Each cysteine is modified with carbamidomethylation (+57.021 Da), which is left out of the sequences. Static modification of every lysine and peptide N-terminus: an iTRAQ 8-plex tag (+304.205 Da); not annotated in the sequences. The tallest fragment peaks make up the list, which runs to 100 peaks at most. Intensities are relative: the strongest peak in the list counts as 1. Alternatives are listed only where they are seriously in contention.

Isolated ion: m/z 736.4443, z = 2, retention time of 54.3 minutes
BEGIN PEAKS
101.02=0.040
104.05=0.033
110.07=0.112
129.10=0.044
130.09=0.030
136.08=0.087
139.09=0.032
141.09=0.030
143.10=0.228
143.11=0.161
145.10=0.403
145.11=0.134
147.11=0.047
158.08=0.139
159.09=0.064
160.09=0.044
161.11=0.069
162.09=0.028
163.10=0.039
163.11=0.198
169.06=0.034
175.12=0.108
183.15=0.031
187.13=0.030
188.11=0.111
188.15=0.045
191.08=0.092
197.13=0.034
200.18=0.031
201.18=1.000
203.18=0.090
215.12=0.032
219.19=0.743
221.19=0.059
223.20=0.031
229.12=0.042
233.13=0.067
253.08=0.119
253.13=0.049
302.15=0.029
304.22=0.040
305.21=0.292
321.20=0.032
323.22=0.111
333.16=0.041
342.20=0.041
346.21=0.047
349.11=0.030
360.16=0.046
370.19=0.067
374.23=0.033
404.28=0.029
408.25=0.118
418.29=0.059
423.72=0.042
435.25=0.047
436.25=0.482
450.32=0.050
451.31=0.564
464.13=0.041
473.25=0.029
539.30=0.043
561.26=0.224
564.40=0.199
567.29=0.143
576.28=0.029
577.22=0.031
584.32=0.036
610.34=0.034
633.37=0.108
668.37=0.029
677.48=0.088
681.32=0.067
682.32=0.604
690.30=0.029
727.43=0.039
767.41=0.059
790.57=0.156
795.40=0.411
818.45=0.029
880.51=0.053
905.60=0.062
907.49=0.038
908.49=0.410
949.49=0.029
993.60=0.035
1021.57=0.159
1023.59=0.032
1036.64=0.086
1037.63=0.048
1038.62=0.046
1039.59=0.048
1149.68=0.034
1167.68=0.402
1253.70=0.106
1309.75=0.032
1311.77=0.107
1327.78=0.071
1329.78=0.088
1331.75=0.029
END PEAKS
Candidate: MMDLLLK
Estimated confidence: firm
Competing matches: nothing close
Molecular formula: C52[13C]14H118N14[15N]2O16S2 | Calculated mass: 1470.8764 Da | Matched intensity: 35% | Species: Penaeus vannamei | Stretches of unproven order: none
Labelled peaks: 451.31 y1 | 564.40 y2 | 677.48 y3 | 790.57 y4 | 905.60 y5 | 1036.64 y6 | 436.25 b1 | 567.29 b2 | 682.32 b3 | 795.40 b4 | 908.49 b5 | 1021.57 b6 | 408.25 a1 | 539.30 a2 | 727.43 p-H2O²⁺ | 342.20 int. DLL | 360.16 int. MDL | 104.05 immonium M | 305.21 tag ion

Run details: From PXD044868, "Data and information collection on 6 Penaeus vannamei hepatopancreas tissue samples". Sample organism: Penaeus vannamei. Recorded for this sample: material: hepatopancreas; treatment: white spot syndrome virus infection; time: 12 h post infection. Digestion of the proteins employed trypsin. Spectra from Q Exactive HF.